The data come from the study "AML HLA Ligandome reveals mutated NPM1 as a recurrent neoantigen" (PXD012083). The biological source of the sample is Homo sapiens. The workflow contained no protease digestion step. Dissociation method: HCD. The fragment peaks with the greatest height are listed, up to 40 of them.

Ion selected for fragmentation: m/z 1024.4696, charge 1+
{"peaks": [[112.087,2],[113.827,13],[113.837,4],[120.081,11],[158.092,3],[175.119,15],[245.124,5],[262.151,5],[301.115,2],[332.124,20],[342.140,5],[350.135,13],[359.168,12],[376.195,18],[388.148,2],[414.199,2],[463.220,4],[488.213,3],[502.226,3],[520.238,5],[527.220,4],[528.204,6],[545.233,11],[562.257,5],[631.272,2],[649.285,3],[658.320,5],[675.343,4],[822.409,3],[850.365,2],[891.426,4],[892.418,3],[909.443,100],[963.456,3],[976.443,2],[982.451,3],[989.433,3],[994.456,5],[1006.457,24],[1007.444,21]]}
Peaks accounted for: imm R-17 at 112.087, imm F at 120.081, y1 at 175.119, y2 at 262.151, GEN internal at 301.115, b3 at 350.135, y3 at 376.195, GENS internal at 388.148, IGEN internal at 414.199, b4 at 463.220, y4-17 at 488.213, b5-18 at 502.226, b5 at 520.238, y5-17 at 545.233, y5 at 562.257, b6-18 at 631.272, b6 at 649.285, y6-17 at 658.320, y6 at 675.343, y7 at 822.409, b8 at 850.365, y8-18 at 891.426, y8-17 at 892.418, y8 at 909.443, precursor-18 at 1006.457, precursor-17 at 1007.444
Leading candidate: DSFIGENSR [99%]
Chemical formula: C42H65N13O17
Error: +0.2 ppm
Matched intensity: 75%
Backbone bonds with an ion: 8 of 8
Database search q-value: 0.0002
Neutral mass: 1023.462 Da
Stretches of unproven order: none